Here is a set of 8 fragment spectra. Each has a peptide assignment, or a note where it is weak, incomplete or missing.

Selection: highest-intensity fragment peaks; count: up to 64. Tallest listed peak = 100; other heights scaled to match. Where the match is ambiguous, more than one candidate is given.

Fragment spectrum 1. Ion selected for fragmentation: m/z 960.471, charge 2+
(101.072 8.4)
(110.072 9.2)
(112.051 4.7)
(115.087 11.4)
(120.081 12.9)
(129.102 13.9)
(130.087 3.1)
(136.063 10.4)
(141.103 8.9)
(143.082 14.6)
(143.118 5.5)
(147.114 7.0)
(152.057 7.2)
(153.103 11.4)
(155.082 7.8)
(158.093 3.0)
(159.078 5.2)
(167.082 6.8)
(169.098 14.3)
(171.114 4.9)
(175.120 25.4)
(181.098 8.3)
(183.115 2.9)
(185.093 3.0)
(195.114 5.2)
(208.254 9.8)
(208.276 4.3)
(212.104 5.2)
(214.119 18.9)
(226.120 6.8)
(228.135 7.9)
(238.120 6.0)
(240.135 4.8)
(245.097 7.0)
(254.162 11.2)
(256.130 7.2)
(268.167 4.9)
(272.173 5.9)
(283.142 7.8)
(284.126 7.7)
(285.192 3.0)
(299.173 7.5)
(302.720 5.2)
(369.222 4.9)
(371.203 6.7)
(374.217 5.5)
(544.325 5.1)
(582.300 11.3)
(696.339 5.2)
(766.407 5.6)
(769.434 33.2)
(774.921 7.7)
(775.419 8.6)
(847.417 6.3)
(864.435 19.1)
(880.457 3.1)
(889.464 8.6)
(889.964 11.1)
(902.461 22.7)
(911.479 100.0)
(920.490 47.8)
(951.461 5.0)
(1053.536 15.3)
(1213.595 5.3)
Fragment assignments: y1 +R at 175.120, y4 +AGA at 374.217, y6 +AV at 544.325, y8 +PQ at 769.434, y1-NH3 at 158.093, y16-H3PO4++ at 774.921, b2-H2O at 155.082, b3-H2O at 256.130, b11-H3PO4 at 1053.536, precursor-H3PO4++ at 911.479, precursor-H2O++ at 951.461, internal VAG at 228.135, internal PGL at 268.167, internal QAV at 299.173, imm(Q) at 101.072, y16-H3PO4++ isotope at 775.419
Candidate peptides:
1) ATTPGLTGRES[Phospho]PQAVAGAR (prob. 80%)
2) ATTPGLT[Phospho]GRESPQAVAGAR (prob. 5%)
These differ only in where the modification sits.

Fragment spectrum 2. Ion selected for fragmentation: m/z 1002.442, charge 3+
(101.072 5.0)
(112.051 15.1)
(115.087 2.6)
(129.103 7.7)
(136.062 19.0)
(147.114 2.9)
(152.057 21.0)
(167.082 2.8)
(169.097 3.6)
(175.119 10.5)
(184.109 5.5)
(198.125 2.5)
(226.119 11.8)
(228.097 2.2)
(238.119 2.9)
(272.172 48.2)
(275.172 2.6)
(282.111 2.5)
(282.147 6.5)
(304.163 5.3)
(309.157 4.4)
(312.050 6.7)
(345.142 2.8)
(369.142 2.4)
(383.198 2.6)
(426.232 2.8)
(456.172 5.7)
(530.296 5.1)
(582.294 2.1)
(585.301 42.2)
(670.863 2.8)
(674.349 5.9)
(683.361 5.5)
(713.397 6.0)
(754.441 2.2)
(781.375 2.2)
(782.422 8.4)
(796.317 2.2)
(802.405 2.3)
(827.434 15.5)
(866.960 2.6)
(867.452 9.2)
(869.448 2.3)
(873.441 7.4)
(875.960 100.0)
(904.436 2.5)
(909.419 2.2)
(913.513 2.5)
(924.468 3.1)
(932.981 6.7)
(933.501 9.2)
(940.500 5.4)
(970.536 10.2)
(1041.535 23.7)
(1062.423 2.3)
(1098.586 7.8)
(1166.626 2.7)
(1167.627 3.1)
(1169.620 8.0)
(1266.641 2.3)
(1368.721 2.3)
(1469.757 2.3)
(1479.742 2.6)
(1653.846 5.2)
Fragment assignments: y1 +R at 175.119, y2 +P at 272.172, y5 +PSE at 585.301, y6 +K at 713.397, y8 +SL at 913.513, y9 +G at 970.536, y10 +Q at 1098.586, y11 +A at 1169.620, y14 +GAA at 1368.721, y15 +T at 1469.757, y17 +PS at 1653.846, y17++ at 827.434, y18++ +P at 875.960, y19++ +N at 932.981, y3-H2O at 383.198, y18-H2O++ at 866.960, y18-NH3++ at 867.452, y19-NH3++ at 924.468, b4-H3PO4 at 345.142, internal PPS at 282.147, internal NPP at 309.157, internal TINP at 426.232, imm(Q) at 101.072
Candidate peptides:
1) S[Phospho]SSTES[Phospho]STTINPPSTGAAAQGSLKPSEPR (prob. 10%)
2) S[Phospho]SSTESS[Phospho]TTINPPSTGAAAQGSLKPSEPR (prob. 10%)
3) S[Phospho]SSTESSTT[Phospho]INPPSTGAAAQGSLKPSEPR (prob. 5%)
4) S[Phospho]SSTESST[Phospho]TINPPSTGAAAQGSLKPSEPR (prob. 5%)
These differ only in where the modification sits.

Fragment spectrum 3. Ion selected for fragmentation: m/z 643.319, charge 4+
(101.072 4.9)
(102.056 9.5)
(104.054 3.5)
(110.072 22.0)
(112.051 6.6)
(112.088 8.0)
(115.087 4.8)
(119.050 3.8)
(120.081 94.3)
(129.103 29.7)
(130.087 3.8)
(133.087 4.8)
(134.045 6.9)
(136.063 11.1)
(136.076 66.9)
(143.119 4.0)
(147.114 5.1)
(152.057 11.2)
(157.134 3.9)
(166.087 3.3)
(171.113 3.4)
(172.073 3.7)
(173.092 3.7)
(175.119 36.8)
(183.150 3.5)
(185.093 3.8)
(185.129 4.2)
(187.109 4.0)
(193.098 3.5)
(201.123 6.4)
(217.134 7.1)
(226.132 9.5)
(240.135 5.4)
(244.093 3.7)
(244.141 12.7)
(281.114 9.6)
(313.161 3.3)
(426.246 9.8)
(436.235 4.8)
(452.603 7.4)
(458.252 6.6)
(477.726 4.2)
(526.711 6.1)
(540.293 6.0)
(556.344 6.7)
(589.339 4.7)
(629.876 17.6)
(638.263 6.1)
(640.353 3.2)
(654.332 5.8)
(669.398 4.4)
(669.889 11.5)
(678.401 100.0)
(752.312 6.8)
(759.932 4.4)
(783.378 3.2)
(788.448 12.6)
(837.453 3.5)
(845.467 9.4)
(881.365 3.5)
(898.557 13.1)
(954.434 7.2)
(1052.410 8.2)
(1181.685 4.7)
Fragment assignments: y1 +R at 175.119, y5 at 589.339, y8 +PVL at 898.557, y10++ +GR at 556.344, y11++ +F at 629.876, y12++ +P at 678.401, y12+++ at 452.603, y13++ +Y at 759.932, y14++ +G at 788.448, y15++ +N at 845.467, b2 +RS at 244.141, b5 +S[Phospho]IN at 638.263, b6 +N at 752.312, b7 +E at 881.365, b9 +NG at 1052.410, b9++ at 526.711, y12-H2O++ at 669.398, y12-NH3++ at 669.889, b2-H2O at 226.132, b3-H3PO4 at 313.161, b4-H3PO4 at 426.246, b5-H3PO4 at 540.293, b6-H3PO4 at 654.332, b7-H3PO4 at 783.378, b9-H3PO4 at 954.434, b9-H3PO4++ at 477.726, internal LA-CO at 157.134, internal NG at 172.073, internal LA at 185.129, internal NE at 244.093, internal PFGR at 458.252, imm(Q) at 101.072, imm(E) at 102.056, imm(R-NH3) at 112.088, imm(F) at 120.081, imm(Y) at 136.076
Candidate peptides:
1) RSS[Phospho]INNENGYPFGRPVLASQKR (prob. 85%)
2) RS[Phospho]SINNENGYPFGRPVLASQKR (prob. 15%)
These differ only in where the modification sits.

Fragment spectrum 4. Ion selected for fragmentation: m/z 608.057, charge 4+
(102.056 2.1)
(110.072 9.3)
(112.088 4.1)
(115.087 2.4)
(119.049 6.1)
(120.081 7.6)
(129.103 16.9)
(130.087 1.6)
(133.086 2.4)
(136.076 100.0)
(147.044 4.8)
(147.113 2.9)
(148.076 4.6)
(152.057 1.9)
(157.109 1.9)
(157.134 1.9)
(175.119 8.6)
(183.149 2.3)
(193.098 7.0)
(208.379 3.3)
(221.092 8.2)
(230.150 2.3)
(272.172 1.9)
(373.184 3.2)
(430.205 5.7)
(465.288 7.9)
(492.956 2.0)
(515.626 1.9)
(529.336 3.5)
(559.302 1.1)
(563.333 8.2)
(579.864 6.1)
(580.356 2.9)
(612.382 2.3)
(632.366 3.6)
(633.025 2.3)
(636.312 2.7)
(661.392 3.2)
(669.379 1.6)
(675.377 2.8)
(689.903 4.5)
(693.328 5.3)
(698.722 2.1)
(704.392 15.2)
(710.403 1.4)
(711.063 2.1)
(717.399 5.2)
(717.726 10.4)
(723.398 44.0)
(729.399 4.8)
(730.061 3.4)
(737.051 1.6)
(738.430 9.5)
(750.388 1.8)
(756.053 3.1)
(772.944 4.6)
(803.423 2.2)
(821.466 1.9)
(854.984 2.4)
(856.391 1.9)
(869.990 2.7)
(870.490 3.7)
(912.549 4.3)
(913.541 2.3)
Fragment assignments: y1 +R at 175.119, y2 +P at 272.172, y5 +PPP at 563.333, y8++ +PIR at 465.288, y9++ +K at 529.336, y10++ +T at 579.864, y11++ +Y at 661.392, y12++ +G at 689.903, y13++ +P at 738.430, y19+++ at 737.051, y20+++ +G at 756.053, b2 +YG at 221.092, y1-H2O at 157.109, y8-NH3 at 912.549, y14-H3PO4++ at 772.944, y15-H3PO4++ at 821.466, y16-H3PO4++ at 869.990, b8-H3PO4 at 856.391, a2 at 193.098, internal TK at 230.150, internal SER at 373.184, internal GSER at 430.205, imm(E) at 102.056, imm(R-NH3) at 112.088, imm(Y) at 136.076, y16-H3PO4++ isotope at 870.490
Candidate peptides:
1) YGSERPPS[Phospho]PGYTKPIRPPPPR (prob. 99%)

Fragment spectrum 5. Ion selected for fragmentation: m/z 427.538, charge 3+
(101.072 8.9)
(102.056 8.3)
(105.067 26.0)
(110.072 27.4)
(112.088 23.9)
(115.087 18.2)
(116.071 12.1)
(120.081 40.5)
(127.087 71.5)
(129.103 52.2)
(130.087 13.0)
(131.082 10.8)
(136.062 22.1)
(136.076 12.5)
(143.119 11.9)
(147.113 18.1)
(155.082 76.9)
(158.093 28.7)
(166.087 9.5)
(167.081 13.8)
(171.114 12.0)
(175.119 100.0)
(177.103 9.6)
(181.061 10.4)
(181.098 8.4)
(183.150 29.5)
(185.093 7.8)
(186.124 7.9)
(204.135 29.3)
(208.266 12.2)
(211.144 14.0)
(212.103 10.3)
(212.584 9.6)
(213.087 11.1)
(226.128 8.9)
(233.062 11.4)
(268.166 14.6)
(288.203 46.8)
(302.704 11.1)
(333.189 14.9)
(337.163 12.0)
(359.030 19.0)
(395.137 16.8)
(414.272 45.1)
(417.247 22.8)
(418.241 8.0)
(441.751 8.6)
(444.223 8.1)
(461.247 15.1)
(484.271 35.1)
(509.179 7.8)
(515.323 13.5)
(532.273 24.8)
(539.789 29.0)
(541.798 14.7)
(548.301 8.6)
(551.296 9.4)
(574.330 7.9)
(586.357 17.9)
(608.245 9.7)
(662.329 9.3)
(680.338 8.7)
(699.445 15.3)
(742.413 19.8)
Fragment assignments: y1 +R at 175.119, y2 +L at 288.203, y3 +E at 417.247, y4 +D at 532.273, y6 +PL at 742.413, y1-NH3 at 158.093, y8-H3PO4++ at 484.271, y9-H3PO4++ at 548.301, imm(Q) at 101.072, imm(E) at 102.056, imm(R-NH3) at 112.088
Candidate peptides:
1) SQS[Phospho]RPLDELR (prob. 95%)

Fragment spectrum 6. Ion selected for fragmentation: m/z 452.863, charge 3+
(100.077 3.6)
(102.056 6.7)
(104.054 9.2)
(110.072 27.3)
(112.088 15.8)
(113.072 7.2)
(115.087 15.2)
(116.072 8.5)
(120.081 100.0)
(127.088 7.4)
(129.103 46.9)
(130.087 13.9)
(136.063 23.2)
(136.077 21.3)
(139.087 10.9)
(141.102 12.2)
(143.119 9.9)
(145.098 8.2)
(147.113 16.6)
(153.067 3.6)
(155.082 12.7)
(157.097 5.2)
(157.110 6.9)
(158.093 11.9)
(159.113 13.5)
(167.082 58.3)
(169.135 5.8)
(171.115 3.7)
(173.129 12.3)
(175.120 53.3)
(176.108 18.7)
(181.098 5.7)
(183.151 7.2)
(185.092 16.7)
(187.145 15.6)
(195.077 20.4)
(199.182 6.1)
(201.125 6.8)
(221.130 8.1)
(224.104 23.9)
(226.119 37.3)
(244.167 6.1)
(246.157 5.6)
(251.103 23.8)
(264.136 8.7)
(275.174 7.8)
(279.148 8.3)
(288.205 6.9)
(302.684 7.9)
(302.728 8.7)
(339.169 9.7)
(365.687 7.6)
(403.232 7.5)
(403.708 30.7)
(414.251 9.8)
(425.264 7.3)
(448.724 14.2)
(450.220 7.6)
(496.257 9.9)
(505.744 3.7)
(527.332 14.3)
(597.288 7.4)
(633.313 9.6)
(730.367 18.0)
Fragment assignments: y1 +R at 175.120, y4 +SFS at 496.257, y5 +H at 633.313, y6 +P at 730.367, y6++ at 365.687, y1-H2O at 157.110, y1-NH3 at 158.093, y8-H3PO4++ at 448.724, y9-H3PO4++ at 505.744, a2 at 221.130, imm(H) at 110.072, imm(R-NH3) at 112.088, imm(F) at 120.081
Candidate peptides:
1) FTNS[Phospho]PPHSFSR (prob. 98%)

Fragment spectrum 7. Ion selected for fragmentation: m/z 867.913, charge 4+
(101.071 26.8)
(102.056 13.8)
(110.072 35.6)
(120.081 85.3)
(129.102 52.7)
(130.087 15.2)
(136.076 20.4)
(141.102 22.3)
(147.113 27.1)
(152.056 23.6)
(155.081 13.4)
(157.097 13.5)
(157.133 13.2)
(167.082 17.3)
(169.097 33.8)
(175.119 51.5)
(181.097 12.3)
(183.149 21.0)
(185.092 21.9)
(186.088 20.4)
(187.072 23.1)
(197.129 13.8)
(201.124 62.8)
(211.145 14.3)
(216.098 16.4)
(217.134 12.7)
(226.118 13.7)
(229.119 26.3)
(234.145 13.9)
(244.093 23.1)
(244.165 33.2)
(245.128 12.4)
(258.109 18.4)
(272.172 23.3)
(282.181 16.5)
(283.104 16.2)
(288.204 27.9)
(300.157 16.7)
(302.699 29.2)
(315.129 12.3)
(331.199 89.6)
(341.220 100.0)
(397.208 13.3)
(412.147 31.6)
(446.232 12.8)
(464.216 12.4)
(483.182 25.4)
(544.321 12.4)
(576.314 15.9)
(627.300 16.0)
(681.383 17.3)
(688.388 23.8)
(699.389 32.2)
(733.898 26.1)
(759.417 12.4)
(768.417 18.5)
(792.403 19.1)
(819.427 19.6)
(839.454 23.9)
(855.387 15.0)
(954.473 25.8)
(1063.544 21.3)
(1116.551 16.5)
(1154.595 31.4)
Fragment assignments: y1 +R at 175.119, y4 +QLQ at 544.321, y5 +H at 681.383, y6 +S at 768.417, y7 +A at 839.454, y8 +D at 954.473, y10 +SL at 1154.595, b2 +QG at 186.088, b4-NH3 at 283.104, b5-NH3 at 412.147, b6-NH3 at 483.182, a1 at 101.071, internal GGE at 244.093, internal GEA at 258.109, internal ALD at 300.157, internal GGEA at 315.129, internal QVI at 341.220, imm(E) at 102.056, imm(H) at 110.072
Candidate peptides:
1) QGGGEALDVAS[Phospho]SHNQGQVIDGTISLDASHQLQR (prob. 35%)
2) QGGGEALDVASS[Phospho]HNQGQVIDGTISLDASHQLQR (prob. 30%)
3) QGGGEALDVASSHNQGQVIDGT[Phospho]ISLDASHQLQR (prob. 20%)
These differ only in where the modification sits.

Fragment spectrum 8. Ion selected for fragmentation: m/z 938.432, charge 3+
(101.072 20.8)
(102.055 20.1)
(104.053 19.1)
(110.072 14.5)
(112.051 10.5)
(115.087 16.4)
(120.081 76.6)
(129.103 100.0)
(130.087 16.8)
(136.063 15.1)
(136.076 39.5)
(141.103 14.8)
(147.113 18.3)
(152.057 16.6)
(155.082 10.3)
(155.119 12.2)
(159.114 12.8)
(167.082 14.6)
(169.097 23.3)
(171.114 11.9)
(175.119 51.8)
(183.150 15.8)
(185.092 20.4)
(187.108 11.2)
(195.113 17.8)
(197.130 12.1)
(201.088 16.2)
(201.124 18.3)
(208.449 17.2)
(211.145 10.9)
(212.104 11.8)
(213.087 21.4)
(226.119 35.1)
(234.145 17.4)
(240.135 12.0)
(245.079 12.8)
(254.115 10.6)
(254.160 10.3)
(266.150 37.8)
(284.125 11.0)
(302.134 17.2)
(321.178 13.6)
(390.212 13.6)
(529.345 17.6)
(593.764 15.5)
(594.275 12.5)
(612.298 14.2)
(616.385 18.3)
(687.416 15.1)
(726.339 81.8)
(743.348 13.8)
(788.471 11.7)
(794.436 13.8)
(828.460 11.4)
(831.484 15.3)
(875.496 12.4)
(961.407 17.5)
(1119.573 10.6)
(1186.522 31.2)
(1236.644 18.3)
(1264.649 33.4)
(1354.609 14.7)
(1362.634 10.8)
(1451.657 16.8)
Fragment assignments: y1 +K at 147.113, y2 +S at 234.145, y3 +S at 321.178, y6 +GSF at 612.298, y7 +M at 743.348, y9 +SM at 961.407, y11 +PQ at 1186.522, y11++ at 593.764, y13 +PA at 1354.609, y14 +P at 1451.657, y14++ at 726.339, b12 at 1362.634, y1-H2O at 129.103, y1-NH3 at 130.087, b8-H3PO4 at 831.484, b12-H3PO4 at 1264.649, internal PPA at 266.150, imm(Q) at 101.072, imm(M) at 104.053, imm(F) at 120.081
Candidate peptides:
1) S[Phospho]LPRPQGLMSSQPPAPQSMMGSFSSK (prob. 70%)
2) SLPRPQGLMS[Phospho]SQPPAPQSMMGSFSSK (prob. 15%)
These differ only in where the modification sits.

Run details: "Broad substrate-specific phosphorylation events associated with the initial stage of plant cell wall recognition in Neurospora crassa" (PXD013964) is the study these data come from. Organism of origin: Neurospora crassa. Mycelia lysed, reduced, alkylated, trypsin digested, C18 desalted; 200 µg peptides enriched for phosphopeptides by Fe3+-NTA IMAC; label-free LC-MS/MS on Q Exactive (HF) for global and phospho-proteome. The protein sample was treated with trypsin for digestion.